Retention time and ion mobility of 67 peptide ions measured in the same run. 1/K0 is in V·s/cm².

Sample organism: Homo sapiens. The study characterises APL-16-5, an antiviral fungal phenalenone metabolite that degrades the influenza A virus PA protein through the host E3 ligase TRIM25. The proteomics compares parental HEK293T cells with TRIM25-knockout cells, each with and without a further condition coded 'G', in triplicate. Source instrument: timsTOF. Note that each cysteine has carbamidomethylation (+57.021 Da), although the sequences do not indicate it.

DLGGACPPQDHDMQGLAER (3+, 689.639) RT 32.3 min; 1/K0 = 0.881
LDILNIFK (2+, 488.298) RT 81.8 min; 1/K0 = 0.822
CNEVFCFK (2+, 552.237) RT 41.2 min; 1/K0 = 0.897
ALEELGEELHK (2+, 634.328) RT 33.0 min; 1/K0 = 0.963
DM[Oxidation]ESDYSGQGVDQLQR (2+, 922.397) RT 26.7 min; 1/K0 = 1.096
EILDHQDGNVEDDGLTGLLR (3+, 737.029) RT 61.0 min; 1/K0 = 0.906
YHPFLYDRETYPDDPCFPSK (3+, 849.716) RT 48.2 min; 1/K0 = 0.968
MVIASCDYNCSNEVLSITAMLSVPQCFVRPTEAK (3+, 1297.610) RT 87.1 min; 1/K0 = 1.154
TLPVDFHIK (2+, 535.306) RT 45.6 min; 1/K0 = 0.903
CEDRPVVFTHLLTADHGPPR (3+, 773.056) RT 44.0 min; 1/K0 = 0.996
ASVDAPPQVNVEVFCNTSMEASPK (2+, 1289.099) RT 62.2 min; 1/K0 = 1.327
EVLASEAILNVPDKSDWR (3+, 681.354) RT 60.2 min; 1/K0 = 0.901
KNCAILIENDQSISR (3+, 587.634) RT 30.3 min; 1/K0 = 0.837
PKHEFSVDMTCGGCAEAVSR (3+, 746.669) RT 28.4 min; 1/K0 = 0.928
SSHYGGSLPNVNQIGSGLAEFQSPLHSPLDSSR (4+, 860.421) RT 71.0 min; 1/K0 = 0.993
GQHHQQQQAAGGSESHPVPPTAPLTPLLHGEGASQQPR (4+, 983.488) RT 36.5 min; 1/K0 = 1.101
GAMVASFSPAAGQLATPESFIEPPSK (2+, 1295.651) RT 77.3 min; 1/K0 = 1.324
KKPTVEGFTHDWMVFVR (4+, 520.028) RT 58.9 min; 1/K0 = 0.876
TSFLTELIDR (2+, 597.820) RT 74.3 min; 1/K0 = 0.923
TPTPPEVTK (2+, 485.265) RT 16.1 min; 1/K0 = 0.811
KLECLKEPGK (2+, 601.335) RT 8.7 min; 1/K0 = 0.937
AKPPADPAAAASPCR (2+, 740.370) RT 12.5 min; 1/K0 = 0.997
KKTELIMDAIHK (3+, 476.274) RT 21.1 min; 1/K0 = 0.792
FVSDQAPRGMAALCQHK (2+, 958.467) RT 58.2 min; 1/K0 = 1.192
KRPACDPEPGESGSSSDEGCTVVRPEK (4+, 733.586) RT 10.9 min; 1/K0 = 0.989
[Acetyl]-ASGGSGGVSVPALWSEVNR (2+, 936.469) RT 78.1 min; 1/K0 = 1.212
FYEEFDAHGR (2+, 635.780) RT 25.3 min; 1/K0 = 0.942
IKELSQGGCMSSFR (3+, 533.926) RT 26.9 min; 1/K0 = 0.825
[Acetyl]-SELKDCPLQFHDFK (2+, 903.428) RT 50.6 min; 1/K0 = 1.127
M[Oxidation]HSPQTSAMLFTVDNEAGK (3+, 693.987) RT 42.6 min; 1/K0 = 0.874
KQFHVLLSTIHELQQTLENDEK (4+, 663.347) RT 71.0 min; 1/K0 = 0.904
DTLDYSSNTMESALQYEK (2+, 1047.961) RT 55.0 min; 1/K0 = 1.194
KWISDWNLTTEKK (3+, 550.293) RT 39.9 min; 1/K0 = 0.839
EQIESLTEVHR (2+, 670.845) RT 25.4 min; 1/K0 = 0.960
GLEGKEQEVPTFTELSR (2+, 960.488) RT 45.7 min; 1/K0 = 1.166
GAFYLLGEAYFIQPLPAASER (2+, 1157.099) RT 87.7 min; 1/K0 = 1.274
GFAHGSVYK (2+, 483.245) RT 10.2 min; 1/K0 = 0.855
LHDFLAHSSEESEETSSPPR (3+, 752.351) RT 24.4 min; 1/K0 = 0.995
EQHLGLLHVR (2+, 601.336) RT 25.6 min; 1/K0 = 0.960
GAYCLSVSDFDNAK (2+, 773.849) RT 49.4 min; 1/K0 = 1.043
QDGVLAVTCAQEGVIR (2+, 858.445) RT 49.3 min; 1/K0 = 1.075
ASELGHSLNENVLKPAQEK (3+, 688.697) RT 28.9 min; 1/K0 = 0.954
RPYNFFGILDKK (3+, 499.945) RT 53.1 min; 1/K0 = 0.800
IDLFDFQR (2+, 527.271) RT 67.0 min; 1/K0 = 0.857
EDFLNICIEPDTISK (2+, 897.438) RT 73.7 min; 1/K0 = 1.113
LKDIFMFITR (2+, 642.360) RT 69.0 min; 1/K0 = 0.962
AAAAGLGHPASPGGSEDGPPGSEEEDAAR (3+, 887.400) RT 22.0 min; 1/K0 = 0.972
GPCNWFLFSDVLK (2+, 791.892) RT 85.9 min; 1/K0 = 1.061
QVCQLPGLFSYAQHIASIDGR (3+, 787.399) RT 78.9 min; 1/K0 = 1.048
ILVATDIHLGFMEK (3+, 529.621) RT 67.3 min; 1/K0 = 0.840
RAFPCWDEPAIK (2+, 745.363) RT 44.5 min; 1/K0 = 1.012
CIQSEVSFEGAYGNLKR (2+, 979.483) RT 43.3 min; 1/K0 = 1.172
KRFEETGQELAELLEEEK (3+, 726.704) RT 57.8 min; 1/K0 = 0.904
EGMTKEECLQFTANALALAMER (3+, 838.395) RT 77.9 min; 1/K0 = 0.978
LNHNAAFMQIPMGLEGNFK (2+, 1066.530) RT 69.4 min; 1/K0 = 1.232
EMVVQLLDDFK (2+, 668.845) RT 79.8 min; 1/K0 = 1.000
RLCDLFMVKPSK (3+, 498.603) RT 44.1 min; 1/K0 = 0.804
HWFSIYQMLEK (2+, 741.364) RT 72.0 min; 1/K0 = 1.039
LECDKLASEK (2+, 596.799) RT 9.9 min; 1/K0 = 0.922
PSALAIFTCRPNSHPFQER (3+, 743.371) RT 49.8 min; 1/K0 = 0.952
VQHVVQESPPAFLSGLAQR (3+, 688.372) RT 58.1 min; 1/K0 = 0.895
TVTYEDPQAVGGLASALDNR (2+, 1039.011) RT 60.3 min; 1/K0 = 1.219
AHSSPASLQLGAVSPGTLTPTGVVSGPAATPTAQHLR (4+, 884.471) RT 58.2 min; 1/K0 = 1.158
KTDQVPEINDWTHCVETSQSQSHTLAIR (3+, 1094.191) RT 49.4 min; 1/K0 = 1.204
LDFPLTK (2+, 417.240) RT 46.1 min; 1/K0 = 0.777
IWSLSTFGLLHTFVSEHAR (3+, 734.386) RT 81.7 min; 1/K0 = 1.008
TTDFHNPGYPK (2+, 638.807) RT 17.2 min; 1/K0 = 0.942